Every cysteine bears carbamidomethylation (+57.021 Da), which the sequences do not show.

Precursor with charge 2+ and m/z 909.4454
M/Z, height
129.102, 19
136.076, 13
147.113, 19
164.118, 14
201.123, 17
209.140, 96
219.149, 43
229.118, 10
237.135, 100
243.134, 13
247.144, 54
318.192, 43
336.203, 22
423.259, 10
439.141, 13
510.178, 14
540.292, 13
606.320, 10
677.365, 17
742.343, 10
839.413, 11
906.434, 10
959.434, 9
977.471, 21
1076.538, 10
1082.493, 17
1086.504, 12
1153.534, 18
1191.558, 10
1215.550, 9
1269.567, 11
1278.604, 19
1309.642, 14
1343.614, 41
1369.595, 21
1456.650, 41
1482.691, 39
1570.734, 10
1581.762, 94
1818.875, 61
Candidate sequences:
* HVVGFSDVANDAMQSIK (high, 99%)
Modified residues: none; Precursor mass error: -0.8 ppm; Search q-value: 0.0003
Peaks accounted for: 237.135 [b_2], 209.140 [a_2], 1581.762 [y_15], 318.192 [b_3-H2O], 1343.614 [b_13], 1482.691 [y_14], 336.203 [b_3], 977.471 [y_9], 147.113 [y_1], 1278.604 [y_12], 129.102 [y_1-H2O], 201.123 [internal-SI], 677.365 [y_6], 540.292 [b_5], 1076.538 [y_10], 906.434 [y_8], 1191.558 [y_11], 742.343 [b_7]

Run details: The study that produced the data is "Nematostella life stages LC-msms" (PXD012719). The sample material stems from Nematostella vectensis. The protease here was trypsin. Spectrometer: Q Exactive. The software merged each recognised isotope cluster into one peak at charge 1.